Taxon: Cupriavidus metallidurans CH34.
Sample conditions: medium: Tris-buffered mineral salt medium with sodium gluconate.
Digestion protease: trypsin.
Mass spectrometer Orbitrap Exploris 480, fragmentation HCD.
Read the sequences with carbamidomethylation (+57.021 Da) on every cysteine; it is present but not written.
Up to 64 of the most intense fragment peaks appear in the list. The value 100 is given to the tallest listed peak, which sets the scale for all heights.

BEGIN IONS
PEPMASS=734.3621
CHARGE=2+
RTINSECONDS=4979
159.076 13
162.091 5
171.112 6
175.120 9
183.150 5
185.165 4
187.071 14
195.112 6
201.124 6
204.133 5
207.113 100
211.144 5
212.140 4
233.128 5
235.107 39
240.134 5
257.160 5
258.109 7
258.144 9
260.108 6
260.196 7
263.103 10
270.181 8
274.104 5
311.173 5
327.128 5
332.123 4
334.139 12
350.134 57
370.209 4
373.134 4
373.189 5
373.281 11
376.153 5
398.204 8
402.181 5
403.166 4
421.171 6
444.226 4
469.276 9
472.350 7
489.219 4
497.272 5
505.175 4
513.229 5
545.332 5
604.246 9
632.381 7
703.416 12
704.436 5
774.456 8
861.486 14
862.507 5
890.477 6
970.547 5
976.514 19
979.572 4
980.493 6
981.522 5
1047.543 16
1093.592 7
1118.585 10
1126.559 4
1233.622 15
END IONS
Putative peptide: SFDAAN(+0.98)SAACVIIK
Certainty: 99%
Mods: deamidation on N6
Formula: C63H102N16O22S
Monoisotopic mass: 1466.7075 Da
Precursor error: +1.4 ppm
Share of listed intensity explained: 67%
Precursor neutral mass: 1466.710 Da
Order not fixed by the main ion series: S1-F2, I13-K14
Fragment assignments:
* 159.076 = internal SA
* 187.071 = internal DA
* 207.113 = a2+
* 235.107 = b2+
* 258.109 = internal DAA
* 260.108 = internal CV
* 260.196 = y2+
* 263.103 = internal FD
* 274.104 = internal AN(+0.98)S
* 332.123 = b3-H2O+
* 334.139 = internal FDA
* 350.134 = b3+
* 373.134 = internal DAAN(+0.98)
* 373.189 = internal CVI
* 373.281 = y3+
* 402.181 = internal AACV
* 403.166 = b4-H2O+
* 421.171 = b4+
* 444.226 = internal ACVI
* 472.350 = y4+
* 632.381 = y5+
* 703.416 = y6+
* 774.456 = y7+
* 861.486 = y8+
* 976.514 = y9+
* 1047.543 = y10+
* 1118.585 = y11+
* 1233.622 = y12+